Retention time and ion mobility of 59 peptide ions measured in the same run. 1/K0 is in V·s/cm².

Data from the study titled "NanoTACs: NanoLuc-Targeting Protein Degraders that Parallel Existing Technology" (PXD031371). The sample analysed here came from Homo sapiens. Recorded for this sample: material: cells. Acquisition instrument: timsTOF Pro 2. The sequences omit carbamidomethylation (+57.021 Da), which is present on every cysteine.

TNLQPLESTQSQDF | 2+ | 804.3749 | 80.7 min | 1.016
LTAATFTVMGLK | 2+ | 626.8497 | 88.2 min | 0.910
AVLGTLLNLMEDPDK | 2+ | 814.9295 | 108.3 min | 1.088
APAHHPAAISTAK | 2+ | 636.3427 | 11.2 min | 0.907
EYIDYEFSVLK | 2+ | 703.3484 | 93.0 min | 0.966
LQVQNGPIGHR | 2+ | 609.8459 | 38.6 min | 0.887
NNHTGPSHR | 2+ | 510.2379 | 36.0 min | 0.803
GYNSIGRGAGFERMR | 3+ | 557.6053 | 55.6 min | 0.787
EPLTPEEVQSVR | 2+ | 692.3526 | 59.4 min | 0.942
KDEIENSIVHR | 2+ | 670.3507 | 39.2 min | 0.937
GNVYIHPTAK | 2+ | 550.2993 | 34.0 min | 0.857
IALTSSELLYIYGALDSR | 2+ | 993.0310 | 109.3 min | 1.172
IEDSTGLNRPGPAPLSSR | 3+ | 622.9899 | 52.7 min | 0.838
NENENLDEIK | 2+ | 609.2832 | 54.2 min | 0.901
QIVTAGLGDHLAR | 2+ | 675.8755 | 56.1 min | 0.995
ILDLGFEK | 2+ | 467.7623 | 76.1 min | 0.798
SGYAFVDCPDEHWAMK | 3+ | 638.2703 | 79.2 min | 0.862
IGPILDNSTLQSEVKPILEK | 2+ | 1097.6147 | 93.4 min | 1.247
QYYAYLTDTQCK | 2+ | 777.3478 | 61.9 min | 1.016
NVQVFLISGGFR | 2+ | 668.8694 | 93.7 min | 0.934
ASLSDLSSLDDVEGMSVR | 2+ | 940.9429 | 95.2 min | 1.123
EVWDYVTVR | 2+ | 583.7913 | 80.7 min | 0.868
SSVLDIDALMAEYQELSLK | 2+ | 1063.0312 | 113.6 min | 1.189
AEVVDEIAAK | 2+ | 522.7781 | 50.4 min | 0.814
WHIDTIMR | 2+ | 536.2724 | 65.6 min | 0.849
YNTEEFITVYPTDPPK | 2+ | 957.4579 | 87.0 min | 1.137
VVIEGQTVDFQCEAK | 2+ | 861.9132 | 73.0 min | 1.043
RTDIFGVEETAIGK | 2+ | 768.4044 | 75.3 min | 1.012
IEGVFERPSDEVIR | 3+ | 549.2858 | 67.5 min | 0.766
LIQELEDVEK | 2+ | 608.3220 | 68.1 min | 0.903
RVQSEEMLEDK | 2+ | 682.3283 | 38.0 min | 0.930
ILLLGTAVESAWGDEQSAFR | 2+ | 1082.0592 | 108.3 min | 1.179
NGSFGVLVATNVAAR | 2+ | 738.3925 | 91.1 min | 0.977
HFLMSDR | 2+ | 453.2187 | 40.0 min | 0.792
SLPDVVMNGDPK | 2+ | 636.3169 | 65.3 min | 0.910
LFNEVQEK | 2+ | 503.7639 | 45.0 min | 0.837
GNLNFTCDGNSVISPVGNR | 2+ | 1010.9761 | 79.1 min | 1.125
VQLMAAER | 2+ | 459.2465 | 43.6 min | 0.792
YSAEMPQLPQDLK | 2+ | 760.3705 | 80.3 min | 0.985
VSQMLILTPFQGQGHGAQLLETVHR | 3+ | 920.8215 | 94.8 min | 1.128
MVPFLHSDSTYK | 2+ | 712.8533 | 62.2 min | 0.958
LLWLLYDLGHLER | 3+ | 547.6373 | 109.7 min | 0.838
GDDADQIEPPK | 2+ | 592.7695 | 42.1 min | 0.907
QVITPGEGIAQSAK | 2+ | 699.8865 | 53.4 min | 0.956
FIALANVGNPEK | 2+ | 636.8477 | 69.7 min | 0.924
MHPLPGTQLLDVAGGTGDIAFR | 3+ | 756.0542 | 98.3 min | 0.910
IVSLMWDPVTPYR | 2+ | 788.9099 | 99.2 min | 1.009
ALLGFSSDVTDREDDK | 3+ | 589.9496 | 70.3 min | 0.802
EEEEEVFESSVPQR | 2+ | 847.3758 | 65.2 min | 1.012
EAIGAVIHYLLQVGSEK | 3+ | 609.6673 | 108.8 min | 0.860
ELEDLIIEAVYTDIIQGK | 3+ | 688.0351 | 118.6 min | 0.950
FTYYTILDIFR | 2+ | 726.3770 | 112.8 min | 0.990
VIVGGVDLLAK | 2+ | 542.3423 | 81.2 min | 0.860
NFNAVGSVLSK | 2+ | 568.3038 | 65.5 min | 0.859
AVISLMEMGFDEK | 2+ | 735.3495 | 97.1 min | 0.992
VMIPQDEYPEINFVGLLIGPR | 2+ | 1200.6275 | 115.0 min | 1.273
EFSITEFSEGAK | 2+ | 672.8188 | 81.4 min | 0.944
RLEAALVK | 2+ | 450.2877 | 38.4 min | 0.810
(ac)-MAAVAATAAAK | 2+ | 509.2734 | 44.8 min | 0.844